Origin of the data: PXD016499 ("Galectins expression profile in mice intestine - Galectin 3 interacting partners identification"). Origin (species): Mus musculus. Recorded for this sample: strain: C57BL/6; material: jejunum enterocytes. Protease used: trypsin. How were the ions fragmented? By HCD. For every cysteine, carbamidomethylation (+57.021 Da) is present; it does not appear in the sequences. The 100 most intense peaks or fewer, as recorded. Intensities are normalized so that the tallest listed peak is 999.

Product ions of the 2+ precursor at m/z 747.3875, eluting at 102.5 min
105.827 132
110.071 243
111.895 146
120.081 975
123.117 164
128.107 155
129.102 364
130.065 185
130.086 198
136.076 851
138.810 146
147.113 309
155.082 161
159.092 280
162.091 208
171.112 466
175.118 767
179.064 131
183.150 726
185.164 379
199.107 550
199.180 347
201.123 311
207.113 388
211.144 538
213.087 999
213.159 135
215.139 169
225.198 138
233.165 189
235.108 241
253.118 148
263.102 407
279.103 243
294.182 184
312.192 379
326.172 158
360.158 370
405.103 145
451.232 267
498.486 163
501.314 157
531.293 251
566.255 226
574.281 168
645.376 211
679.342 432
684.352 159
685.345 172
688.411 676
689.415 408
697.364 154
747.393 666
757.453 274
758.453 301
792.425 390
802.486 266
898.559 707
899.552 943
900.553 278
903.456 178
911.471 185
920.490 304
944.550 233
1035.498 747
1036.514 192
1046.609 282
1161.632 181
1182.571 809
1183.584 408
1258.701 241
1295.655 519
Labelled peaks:
120.081 → immonium F
171.112 → a2
175.118 → y1
199.107 → b2
294.182 → b3-H2O
312.192 → b3
451.232 → y3
566.255 → y4
574.281 → b5
679.342 → y5
792.425 → y6
903.456 → y7-NH3
911.471 → b8-NH3
920.490 → y7
1035.498 → y8
1182.571 → y9
1183.584 → y9 iso1
1295.655 → y10
Best candidate: TPLFDQIIDM[Dioxidation]LR (fairly confident)
Modifications: dioxidation on M10; Molecular formula: C66H108N16O21S; Calculated mass: 1492.7596 Da; Mass error: +0.6 ppm; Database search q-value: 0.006; Source protein: Delta-1-pyrroline-5-carboxylate synthase (Aldh18a1, Q9Z110); Protein positions: 627-638